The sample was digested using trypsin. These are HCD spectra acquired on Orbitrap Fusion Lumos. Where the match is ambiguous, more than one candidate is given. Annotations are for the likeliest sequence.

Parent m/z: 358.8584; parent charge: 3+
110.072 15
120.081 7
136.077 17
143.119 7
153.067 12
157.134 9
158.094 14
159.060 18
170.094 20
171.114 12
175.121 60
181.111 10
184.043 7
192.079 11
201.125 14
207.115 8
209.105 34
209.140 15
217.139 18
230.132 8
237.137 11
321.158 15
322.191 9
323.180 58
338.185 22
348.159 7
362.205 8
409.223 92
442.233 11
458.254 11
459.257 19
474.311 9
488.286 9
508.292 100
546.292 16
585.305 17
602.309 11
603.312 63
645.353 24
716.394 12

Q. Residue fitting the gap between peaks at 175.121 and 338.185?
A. With a residue mass of 163.063, tyrosine (Y) matches the gap of 163.064.

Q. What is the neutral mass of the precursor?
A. From (m/z − 1.00728) × 3 we get 1073.553 Da.

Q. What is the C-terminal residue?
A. Arginine [R].

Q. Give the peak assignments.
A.
y1: 175.121
y2: 338.185
y3: 409.223
y4: 508.292
y5: 645.353
y5^2: 323.180
y6: 716.394
y1-17: 158.094
y2-17: 321.158
int VA-28: 143.119
int VA: 171.114
int AH-28: 181.111
int AH: 209.105
int HV-28: 209.140
int HV: 237.137
int LAH: 322.191
imm(H): 110.072
imm(Y): 136.077

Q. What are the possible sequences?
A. NMLAHVAYR
Assignment confidence: 0.99
Competing matches: -